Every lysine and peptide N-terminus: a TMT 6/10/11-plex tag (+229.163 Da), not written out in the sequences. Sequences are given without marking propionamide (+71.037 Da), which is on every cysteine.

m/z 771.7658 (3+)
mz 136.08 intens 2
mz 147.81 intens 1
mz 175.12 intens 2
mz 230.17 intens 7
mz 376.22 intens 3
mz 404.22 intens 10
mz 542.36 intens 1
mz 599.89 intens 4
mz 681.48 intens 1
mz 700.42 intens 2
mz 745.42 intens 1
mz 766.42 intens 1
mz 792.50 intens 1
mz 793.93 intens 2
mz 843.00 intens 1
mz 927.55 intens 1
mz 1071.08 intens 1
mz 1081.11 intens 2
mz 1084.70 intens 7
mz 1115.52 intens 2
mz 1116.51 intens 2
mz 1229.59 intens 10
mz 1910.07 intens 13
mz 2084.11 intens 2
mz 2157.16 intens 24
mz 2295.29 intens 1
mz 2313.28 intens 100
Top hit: CPLLKPW[+31.9898]ALTFSYGR [0.40] or anything else [0.60]
Precursor neutral mass: 2312.276 Da
Labelled peaks: 175.12 y1; 1229.59 y10; 793.93 y11++; 1910.07 y14; 404.22 b1; 1084.70 b5; 700.42 b7++; 843.00 b10++; 1115.52 y9-NH3; 376.22 a1; 2313.28 prec; 136.08 immonium Y; 230.17 cleaved tag

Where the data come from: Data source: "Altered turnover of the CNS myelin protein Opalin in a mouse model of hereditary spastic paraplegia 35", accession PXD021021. Sample source (organism): Mus musculus. Sample details: material: brain myelin; mixed conditions: wild type and FA2H knockout at 6, 13 and 17 months. Enzyme: trypsin. The instrument in this experiment was LTQ Orbitrap Velos. Fragment peaks have been charge-reduced to 1+ wherever their charge could be determined.